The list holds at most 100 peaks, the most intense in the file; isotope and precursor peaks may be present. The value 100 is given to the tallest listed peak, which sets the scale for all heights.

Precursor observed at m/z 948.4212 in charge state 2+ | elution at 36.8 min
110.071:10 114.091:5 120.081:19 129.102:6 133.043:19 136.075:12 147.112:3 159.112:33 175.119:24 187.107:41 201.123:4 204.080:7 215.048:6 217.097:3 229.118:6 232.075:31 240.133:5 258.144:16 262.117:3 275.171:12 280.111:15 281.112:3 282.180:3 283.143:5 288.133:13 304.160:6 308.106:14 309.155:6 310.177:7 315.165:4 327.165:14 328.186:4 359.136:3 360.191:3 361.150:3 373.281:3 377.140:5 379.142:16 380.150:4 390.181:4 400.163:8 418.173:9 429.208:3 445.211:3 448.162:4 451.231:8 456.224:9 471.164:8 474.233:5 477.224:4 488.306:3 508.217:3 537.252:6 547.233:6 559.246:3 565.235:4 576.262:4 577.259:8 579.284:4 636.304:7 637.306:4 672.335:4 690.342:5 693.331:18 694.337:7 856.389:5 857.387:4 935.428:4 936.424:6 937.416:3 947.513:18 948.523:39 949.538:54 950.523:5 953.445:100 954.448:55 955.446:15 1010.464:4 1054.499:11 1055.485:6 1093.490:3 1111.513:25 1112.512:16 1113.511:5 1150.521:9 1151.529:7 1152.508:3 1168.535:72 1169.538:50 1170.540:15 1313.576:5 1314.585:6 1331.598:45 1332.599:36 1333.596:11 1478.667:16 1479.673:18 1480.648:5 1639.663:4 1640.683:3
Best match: SVAC[Carbamidomethyl]FYGGTPYGGQFER
Assignment confidence: very high
Formula: C85H118N22O26S; Explained intensity: 72%; Cleavages seen: 15 of 16; Organism: Homo sapiens; Neutral mass: 1894.828 Da; Order taken from the database: S1-V2
Fragment annotation: immonium F = 120.081, immonium C(cam) = 133.043, immonium Y = 136.075, a2+ = 159.112, y1+ = 175.119, b2+ = 187.107, internal-AC[Carbamidomethyl]-CO = 204.080, internal-AC[Carbamidomethyl] = 232.075, b3-H2O+ = 240.133, b3+ = 258.144, internal-C[Carbamidomethyl]F-CO = 280.111, internal-C[Carbamidomethyl]F-CO isotope = 281.112, y2+ = 304.160, internal-C[Carbamidomethyl]F = 308.106, internal-AC[Carbamidomethyl]F = 379.142, a4+ = 390.181, b4-H2O+ = 400.163, b4+ = 418.173, y3+ = 451.231, y8++ = 477.224, b5-H2O+ = 547.233, b5+ = 565.235, y11-NH3++ = 576.262, y4+ = 579.284, y5+ = 636.304, y5+ isotope = 637.306, y6+ = 693.331, y6+ isotope = 694.337, y7+ = 856.389, y7+ isotope = 857.387, y8-H2O+ = 935.428, y8-NH3+ = 936.424, y8+ = 953.445, y8+ isotope = 954.448, y8+ 2nd isotope = 955.446, y9+ = 1054.499, y10-H2O+ = 1093.490, y10+ = 1111.513, y10+ isotope = 1112.512, y10+ 2nd isotope = 1113.511, y11-H2O+ = 1150.521, y11-H2O+ isotope = 1151.529, y11+ = 1168.535, y11+ isotope = 1169.538, y11+ 2nd isotope = 1170.540, y12-H2O+ = 1313.576, y12-NH3+ = 1314.585, y12+ = 1331.598, y12+ isotope = 1332.599, y12+ 2nd isotope = 1333.596, y13+ = 1478.667, y13+ isotope = 1479.673

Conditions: In terms of species, the sample is from Homo sapiens. Sample conditions: run type: fraction series; strain: HCCLM3; material: cells; health: hepatocellular carcinoma; method: Q Exactive, data-dependent LC-MS/MS. The peptide ions were fragmented by HCD.